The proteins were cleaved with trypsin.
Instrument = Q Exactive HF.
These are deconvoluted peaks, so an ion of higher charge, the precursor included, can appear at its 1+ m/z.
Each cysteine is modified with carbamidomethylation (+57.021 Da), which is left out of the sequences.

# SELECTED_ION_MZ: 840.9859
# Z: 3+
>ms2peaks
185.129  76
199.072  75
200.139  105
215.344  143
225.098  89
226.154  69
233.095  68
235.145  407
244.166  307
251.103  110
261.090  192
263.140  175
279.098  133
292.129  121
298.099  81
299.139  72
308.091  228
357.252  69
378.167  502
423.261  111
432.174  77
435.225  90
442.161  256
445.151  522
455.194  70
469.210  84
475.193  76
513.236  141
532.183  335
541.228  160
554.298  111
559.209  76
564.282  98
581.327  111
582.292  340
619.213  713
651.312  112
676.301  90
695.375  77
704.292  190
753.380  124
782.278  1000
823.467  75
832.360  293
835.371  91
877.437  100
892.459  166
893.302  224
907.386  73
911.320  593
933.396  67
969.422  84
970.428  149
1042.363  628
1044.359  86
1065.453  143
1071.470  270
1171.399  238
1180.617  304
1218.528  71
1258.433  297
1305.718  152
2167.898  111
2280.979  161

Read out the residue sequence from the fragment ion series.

The uncharged mass of the precursor at m/z 840.9859 (3+) is 2519.936 Da.

In the y series, reading runs from the C-terminus and begins at water plus a proton (19.018):
y2 308.091: +289.073 = a gap that may be C(+57.02) + E (this step gives no order)
y3 445.151: +137.060 = H
y4 532.183: +87.032 = S
y5 619.213: +87.030 = S
y6 782.278: +163.065 = Y
y7 911.320: +129.042 = E
y8 1042.363: +131.043 = M
y9 1171.399: +129.036 = E
y10 1258.433: +87.034 = S
The whole peptide (MH+) lies 1262.51 above the last y ion, matching residues left unassigned

b ladder from the N-terminus, baseline proton = 1.007:
b2 263.140: +262.133 = a gap that may be V + Y (this step gives no order)
b3 378.167: +115.027 = D
b4 541.228: +163.061 = Y
b5 704.292: +163.064 = Y
b6 832.360: +128.068 = Q
b7 933.396: +101.036 = T

Between the cleavages of b 933.396 and y 1258.433, by the precursor mass: 330.12 = residues left unassigned

What the steps support is [262.133 Da]DYYQT[330.12 Da]SEMEYSSH[289.073 Da]; they leave the rest open.

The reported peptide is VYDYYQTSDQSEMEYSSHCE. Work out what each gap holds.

- VY: calculated 262.132, observed 262.133
- SDQ: calculated 330.118, observed 330.12
- C[Carbamidomethyl]E: calculated 289.073, observed 289.073
Its calculated mass is 2519.937 Da, and the precursor gives 2519.936.

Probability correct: 99%
Assignments:
* 308.091 = y2 +CE
* 445.151 = y3 +H
* 532.183 = y4 +S
* 619.213 = y5 +S
* 782.278 = y6 +Y
* 911.320 = y7 +E
* 1042.363 = y8 +M
* 1171.399 = y9 +E
* 1258.433 = y10 +S
* 263.140 = b2 +VY
* 378.167 = b3 +D
* 541.228 = b4 +Y
* 704.292 = b5 +Y
* 832.360 = b6 +Q
* 933.396 = b7 +T
* 893.302 = y7-H2O
* 235.145 = a2
* 513.236 = a4
* 676.301 = a5
* 225.098 = internal SH
* 233.095 = internal EM-CO
* 251.103 = internal YS
* 261.090 = internal EM
* 279.098 = internal YD
* 292.129 = internal YQ
* 298.099 = internal HC
* 432.174 = internal QTSD
* 442.161 = internal YDY
* 455.194 = internal YYQ
* 475.193 = internal YSSH